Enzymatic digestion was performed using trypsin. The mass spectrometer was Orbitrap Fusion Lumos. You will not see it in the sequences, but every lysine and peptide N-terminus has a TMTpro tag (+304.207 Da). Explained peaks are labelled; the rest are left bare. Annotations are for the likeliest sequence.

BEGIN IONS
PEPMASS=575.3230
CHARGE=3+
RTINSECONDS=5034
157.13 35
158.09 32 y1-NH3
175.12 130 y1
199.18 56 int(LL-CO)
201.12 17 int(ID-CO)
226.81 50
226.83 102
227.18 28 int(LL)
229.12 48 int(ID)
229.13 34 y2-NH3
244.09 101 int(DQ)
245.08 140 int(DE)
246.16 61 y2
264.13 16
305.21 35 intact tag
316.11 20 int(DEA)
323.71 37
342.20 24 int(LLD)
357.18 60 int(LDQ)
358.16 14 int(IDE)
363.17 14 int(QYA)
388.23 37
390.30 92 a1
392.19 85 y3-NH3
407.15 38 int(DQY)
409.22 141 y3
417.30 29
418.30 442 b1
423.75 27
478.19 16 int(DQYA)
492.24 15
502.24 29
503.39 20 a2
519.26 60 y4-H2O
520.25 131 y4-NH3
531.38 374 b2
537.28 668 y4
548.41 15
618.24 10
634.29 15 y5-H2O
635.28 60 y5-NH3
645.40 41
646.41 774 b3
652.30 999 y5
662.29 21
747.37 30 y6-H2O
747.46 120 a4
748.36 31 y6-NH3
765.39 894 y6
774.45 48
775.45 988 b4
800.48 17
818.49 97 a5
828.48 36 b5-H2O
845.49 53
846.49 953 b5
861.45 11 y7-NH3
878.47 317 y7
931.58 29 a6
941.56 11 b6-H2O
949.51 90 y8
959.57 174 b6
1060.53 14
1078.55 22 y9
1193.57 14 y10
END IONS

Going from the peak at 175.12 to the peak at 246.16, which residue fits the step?
Taking the difference yields 71.04, in agreement with alanine (A), residue mass 71.04.

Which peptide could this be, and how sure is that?
1. LIDEALLDQYAR - 0.99

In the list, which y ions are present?
y1, y2, y3, y4, y5, y6, y7, y8, y9 and y10.

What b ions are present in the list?
b1, b2, b3, b4, b5 and b6.

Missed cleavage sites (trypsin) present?
No.